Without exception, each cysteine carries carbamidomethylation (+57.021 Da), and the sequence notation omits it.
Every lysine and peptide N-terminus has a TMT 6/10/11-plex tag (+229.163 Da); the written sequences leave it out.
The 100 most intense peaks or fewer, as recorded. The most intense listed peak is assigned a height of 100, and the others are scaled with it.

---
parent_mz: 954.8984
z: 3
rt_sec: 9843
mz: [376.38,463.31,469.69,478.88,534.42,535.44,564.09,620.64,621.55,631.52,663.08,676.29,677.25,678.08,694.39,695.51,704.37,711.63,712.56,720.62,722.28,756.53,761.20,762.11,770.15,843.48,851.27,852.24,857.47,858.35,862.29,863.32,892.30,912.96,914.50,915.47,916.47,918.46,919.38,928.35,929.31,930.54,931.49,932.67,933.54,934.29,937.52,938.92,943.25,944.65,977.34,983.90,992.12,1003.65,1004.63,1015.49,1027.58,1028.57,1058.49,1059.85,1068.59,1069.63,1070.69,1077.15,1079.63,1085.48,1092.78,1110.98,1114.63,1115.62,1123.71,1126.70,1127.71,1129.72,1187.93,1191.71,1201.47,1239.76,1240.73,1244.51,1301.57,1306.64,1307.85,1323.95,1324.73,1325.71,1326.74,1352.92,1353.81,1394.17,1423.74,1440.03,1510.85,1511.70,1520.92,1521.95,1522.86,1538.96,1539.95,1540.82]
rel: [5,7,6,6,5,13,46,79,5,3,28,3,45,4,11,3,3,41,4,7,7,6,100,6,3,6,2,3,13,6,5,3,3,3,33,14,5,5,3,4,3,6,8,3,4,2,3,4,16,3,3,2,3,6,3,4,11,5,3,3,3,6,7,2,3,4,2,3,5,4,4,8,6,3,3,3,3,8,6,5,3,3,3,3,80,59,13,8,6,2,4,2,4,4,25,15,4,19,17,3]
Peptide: IVTVNSILGIISVPLSIGYCASK
ID confidence: 99%
Modifications: only the fixed ones
Formula: C125[13C]8H226N28[15N]2O36S
Precursor mass error: +1.0 ppm
Bond coverage: 16 of 22
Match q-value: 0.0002
Protein's organism: Homo sapiens
Precursor neutral mass: 2861.673 Da
Residues the ladder does not order: I1-N5, P14-L15
Peaks accounted for:
mz,ion
376.38,y1
463.31,y2
534.42,y3
535.44,b8²⁺
564.09,b9²⁺
620.64,b10²⁺
663.08,y10²⁺
677.25,b11²⁺
694.39,y4
695.51,y4 M+1
711.63,b12-H2O²⁺
756.53,b5
761.20,b13-H2O²⁺
843.48,b6
857.47,y5
858.35,y5 M+1
914.50,y6
915.47,y6 M+1
1003.65,b18²⁺
1027.58,y7
1028.57,y7 M+1
1069.63,b8
1114.63,y8
1115.62,y8 M+1
1126.70,b9
1127.71,b9 M+1
1239.76,b10
1240.73,b10 M+1
1324.73,y10
1325.71,y10 M+1
1352.92,b11
1353.81,b11 M+1
1423.74,y11
1440.03,b12
1510.85,y12
1511.70,y12 M+1
1520.92,b13-H2O
1521.95,b13-H2O M+1
1538.96,b13
1539.95,b13 M+1

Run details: Derived from Homo sapiens. The peptides come from proteins digested with trypsin. The measurements used Orbitrap Fusion Lumos as the mass spectrometer and CID for fragmentation. Fragment tolerance: 0.5 m/z.